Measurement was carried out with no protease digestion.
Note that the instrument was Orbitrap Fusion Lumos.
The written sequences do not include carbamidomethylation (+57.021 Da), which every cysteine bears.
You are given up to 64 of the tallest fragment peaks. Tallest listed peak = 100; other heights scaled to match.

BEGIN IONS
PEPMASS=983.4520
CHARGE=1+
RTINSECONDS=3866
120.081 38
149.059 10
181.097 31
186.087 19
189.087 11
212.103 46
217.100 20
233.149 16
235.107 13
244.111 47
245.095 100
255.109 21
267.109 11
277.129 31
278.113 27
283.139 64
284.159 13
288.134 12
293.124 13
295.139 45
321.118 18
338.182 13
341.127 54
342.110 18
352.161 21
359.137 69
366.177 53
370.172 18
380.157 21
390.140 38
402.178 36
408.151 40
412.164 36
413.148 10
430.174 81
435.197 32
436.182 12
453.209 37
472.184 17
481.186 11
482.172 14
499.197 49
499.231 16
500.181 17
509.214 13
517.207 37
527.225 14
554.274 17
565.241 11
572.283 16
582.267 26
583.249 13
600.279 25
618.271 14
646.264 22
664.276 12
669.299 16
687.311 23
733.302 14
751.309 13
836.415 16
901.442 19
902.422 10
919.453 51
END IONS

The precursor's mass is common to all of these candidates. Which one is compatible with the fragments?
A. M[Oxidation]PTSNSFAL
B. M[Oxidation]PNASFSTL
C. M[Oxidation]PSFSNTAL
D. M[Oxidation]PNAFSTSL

Answer B: M[Oxidation]PNASFSTL.

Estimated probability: 99%
Assignments:
ion	m/z
F immonium	120.081
b2-CH4SO	181.097
a2	217.100
y2	233.149
b2	245.095
int PNA	283.139
b3-CH4SO	295.139
b3	359.137
b4-CH4SO	366.177
int PNAS	370.172
a4	402.178
b4-H2O	412.164
b4-NH3	413.148
b4	430.174
b5-CH4SO	453.209
b5-H2O	499.197
b5-NH3	500.181
b5	517.207
b6-CH4SO	600.279
b6-H2O	646.264
b6	664.276
b7-CH4SO	687.311
b7-H2O	733.302
b7	751.309
y8	836.415
precursor-CH4SO	919.453